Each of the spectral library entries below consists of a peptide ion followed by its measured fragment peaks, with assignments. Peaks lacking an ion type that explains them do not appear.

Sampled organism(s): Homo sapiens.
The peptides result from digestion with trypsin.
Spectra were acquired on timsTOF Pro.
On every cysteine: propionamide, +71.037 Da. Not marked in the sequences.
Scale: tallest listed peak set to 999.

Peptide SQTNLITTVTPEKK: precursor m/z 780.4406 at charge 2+
275.208 Th, 39 <y2>
317.147 Th, 53 <b3>
329.182 Th, 51 <int(TNL)>
355.198 Th, 95 <int(PEK)>
403.197 Th, 56 <a4>
413.178 Th, 46 <b4-H2O>
414.164 Th, 46 <b4-NH3>
431.194 Th, 156 <b4>
457.244 Th, 34 <int(QTNL)>
501.307 Th, 500 <y4>
516.279 Th, 211 <a5>
526.267 Th, 118 <b5-H2O>
527.250 Th, 168 <b5-NH3>
544.273 Th, 531 <b5>
584.347 Th, 41 <y5-H2O>
602.355 Th, 261 <y5>
622.368 Th, 29 <y11++>
629.363 Th, 45 <a6>
639.356 Th, 88 <b6-H2O>
640.336 Th, 172 <b6-NH3>
657.357 Th, 168 <b6>
664.387 Th, 40 <y12-NH3++>
672.895 Th, 126 <y12++>
673.393 Th, 180 <y12++ M+1>
701.422 Th, 161 <y6>
740.400 Th, 42 <b7-H2O>
741.372 Th, 31 <b7-NH3>
758.408 Th, 66 <b7>
771.425 Th, 70 <p-H2O++>
771.929 Th, 177 <p-NH3++>
772.427 Th, 226 <p-NH3++ M+1>
802.468 Th, 315 <y7>
903.516 Th, 999 <y8>
940.514 Th, 49 <b9-H2O>
998.590 Th, 84 <y9-H2O>
1016.599 Th, 575 <y9>
1129.684 Th, 240 <y10>
1243.733 Th, 182 <y11>
1344.772 Th, 133 <y12>
Match confidence: 0.99